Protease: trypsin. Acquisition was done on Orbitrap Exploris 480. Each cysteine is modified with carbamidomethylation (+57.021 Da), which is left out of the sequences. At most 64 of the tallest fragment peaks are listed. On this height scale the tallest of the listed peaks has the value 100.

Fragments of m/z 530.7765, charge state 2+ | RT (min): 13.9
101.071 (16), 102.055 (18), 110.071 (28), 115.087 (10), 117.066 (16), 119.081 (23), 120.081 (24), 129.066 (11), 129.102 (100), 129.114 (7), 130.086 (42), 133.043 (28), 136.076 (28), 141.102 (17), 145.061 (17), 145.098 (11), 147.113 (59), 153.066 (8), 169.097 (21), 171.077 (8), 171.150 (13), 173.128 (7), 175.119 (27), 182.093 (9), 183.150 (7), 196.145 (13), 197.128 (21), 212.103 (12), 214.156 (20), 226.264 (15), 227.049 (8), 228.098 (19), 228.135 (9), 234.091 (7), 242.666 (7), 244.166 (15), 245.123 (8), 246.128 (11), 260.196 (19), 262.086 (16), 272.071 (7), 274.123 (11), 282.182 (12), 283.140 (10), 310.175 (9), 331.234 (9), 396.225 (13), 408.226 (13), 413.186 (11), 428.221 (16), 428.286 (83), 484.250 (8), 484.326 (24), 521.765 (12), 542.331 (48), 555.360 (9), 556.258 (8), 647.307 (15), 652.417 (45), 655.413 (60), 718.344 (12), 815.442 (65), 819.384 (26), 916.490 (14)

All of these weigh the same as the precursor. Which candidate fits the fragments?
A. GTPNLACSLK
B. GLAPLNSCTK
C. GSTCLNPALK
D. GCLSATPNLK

It is C, GSTCLNPALK.

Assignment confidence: 99%
Matched peaks: 147.113 -> y1, 260.196 -> y2, 331.234 -> y3, 428.286 -> y4, 542.331 -> y5, 655.413 -> y6, 815.442 -> y7, 408.226 -> y7 2+, 916.490 -> y8, 145.061 -> b2, 129.102 -> y1-H2O, 130.086 -> y1-NH3, 228.098 -> b3-H2O, 117.066 -> a2, 282.182 -> internal PAL, 283.140 -> internal NPA, 396.225 -> internal LNPA, 133.043 -> immonium C(cam)